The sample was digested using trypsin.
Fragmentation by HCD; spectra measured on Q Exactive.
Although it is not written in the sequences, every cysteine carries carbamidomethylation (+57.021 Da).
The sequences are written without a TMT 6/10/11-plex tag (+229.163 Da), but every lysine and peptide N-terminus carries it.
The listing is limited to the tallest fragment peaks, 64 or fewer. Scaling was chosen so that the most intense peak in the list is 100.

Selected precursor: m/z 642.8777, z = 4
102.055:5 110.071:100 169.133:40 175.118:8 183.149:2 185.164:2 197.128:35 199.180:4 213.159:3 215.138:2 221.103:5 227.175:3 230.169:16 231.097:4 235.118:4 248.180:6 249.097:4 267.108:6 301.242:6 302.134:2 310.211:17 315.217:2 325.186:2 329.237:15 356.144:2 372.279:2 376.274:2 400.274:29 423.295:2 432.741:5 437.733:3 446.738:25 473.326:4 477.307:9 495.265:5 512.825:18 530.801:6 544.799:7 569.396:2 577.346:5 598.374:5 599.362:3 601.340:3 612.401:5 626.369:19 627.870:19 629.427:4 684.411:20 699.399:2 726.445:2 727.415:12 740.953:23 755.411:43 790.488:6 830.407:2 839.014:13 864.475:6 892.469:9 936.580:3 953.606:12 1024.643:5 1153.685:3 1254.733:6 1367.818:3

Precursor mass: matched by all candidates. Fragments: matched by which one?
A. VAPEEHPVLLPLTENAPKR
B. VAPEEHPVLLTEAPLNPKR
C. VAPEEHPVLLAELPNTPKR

VAPEEHPVLLTEAPLNPKR, option B. Match counts for b and y ions: 19 for A, 25 for B and 19 for C.

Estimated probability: 0.99
Peak annotations: {"immonium E": 102.055, "immonium H": 110.071, "internal PV-CO": 169.133, "y_1": 175.118, "internal VL-CO": 185.164, "internal PV": 197.128, "internal LL-CO": 199.180, "internal VL": 213.159, "internal LT": 215.138, "internal LL": 227.175, "tag ion": 230.169, "internal TE": 231.097, "internal HP": 235.118, "internal EH-H2O": 249.097, "internal EH": 267.108, "a_1": 301.242, "internal TEA": 302.134, "internal PVL": 310.211, "y_3 2+": 315.217, "internal PLN": 325.186, "b_1": 329.237, "internal PEE": 356.144, "a_2": 372.279, "b_2": 400.274, "internal PVLL": 423.295, "b_6-H2O 2+": 437.733, "b_6 2+": 446.738, "y_6 2+": 477.307, "b_7 2+": 495.265, "y_7 2+": 512.825, "b_8 2+": 544.799, "y_8 2+": 577.346, "a_4": 598.374, "b_9 2+": 601.340, "y_3-NH3": 612.401, "b_4": 626.369, "y_9 2+": 627.870, "y_3": 629.427, "y_10 2+": 684.411, "b_11-H2O 2+": 699.399, "y_4-NH3": 726.445, "a_5": 727.415, "y_11 2+": 740.953, "b_5": 755.411, "y_12 2+": 790.488, "y_13 2+": 839.014, "a_6": 864.475, "b_6": 892.469, "y_6-NH3": 936.580, "y_6": 953.606, "y_7": 1024.643, "y_8": 1153.685, "y_9": 1254.733, "y_10": 1367.818}